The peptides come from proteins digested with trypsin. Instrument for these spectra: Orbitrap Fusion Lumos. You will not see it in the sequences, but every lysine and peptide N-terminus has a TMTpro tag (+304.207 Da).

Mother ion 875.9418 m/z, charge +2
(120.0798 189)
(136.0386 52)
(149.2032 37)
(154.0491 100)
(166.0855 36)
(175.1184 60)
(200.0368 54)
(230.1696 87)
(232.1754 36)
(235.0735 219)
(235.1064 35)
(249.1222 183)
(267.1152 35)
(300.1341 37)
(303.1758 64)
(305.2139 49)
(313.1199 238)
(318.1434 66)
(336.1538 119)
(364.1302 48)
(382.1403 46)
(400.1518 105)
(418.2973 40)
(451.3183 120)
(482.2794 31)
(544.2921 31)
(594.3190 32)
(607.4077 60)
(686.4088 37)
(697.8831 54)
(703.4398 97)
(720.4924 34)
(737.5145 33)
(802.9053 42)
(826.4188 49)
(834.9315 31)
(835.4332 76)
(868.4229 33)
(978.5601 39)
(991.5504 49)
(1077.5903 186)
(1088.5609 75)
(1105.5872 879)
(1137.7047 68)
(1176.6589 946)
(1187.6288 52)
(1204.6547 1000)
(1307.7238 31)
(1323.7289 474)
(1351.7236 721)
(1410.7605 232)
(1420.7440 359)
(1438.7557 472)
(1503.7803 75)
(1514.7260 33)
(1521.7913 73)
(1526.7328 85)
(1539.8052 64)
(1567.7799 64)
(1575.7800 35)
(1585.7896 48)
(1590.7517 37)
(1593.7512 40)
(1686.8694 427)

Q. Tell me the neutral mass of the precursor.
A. The m/z less the proton mass (1.00728), all multiplied by 2, is 1749.869 Da.

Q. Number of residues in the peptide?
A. 13 residues in total.

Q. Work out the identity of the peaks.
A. y1 +F = 166.0855 | y2 +M(ox) = 313.1199 | y3 +S = 400.1518 | b3 +RIE = 703.4398 | b7 = 991.5504 | b8 +N = 1105.5872 | b9 +V = 1204.6547 | b10 +F = 1351.7236 | b11 +S = 1438.7557 | b12 +M(ox) = 1585.7896 | y2-CH4SO = 249.1222 | y3-CH4SO = 336.1538 | y3-H2O = 382.1403 | b3-NH3 = 686.4088 | b8-NH3 = 1088.5609 | b8-H2O++ = 544.2921 | b9-NH3 = 1187.6288 | b9-NH3++ = 594.3190 | b11-H2O = 1420.7440 | b12-CH4SO = 1521.7913 | b12-H2O = 1567.7799 | a8 = 1077.5903 | a9 = 1176.6589 | a10 = 1323.7289 | a11 = 1410.7605 | internal SM(ox) = 235.0735 | internal FS = 235.1064 | immonium F = 120.0798 | intact tag = 305.2139

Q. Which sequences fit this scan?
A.
1) RIEGGSSNVFSM(ox)F: 99%

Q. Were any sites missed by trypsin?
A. 1 missed, following R1.

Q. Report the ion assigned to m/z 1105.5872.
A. mz=1105.5872; ion=b8; description=the first 8 residues (RIEGGSSN), charge 1+

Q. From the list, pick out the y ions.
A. y1, y2 and y3.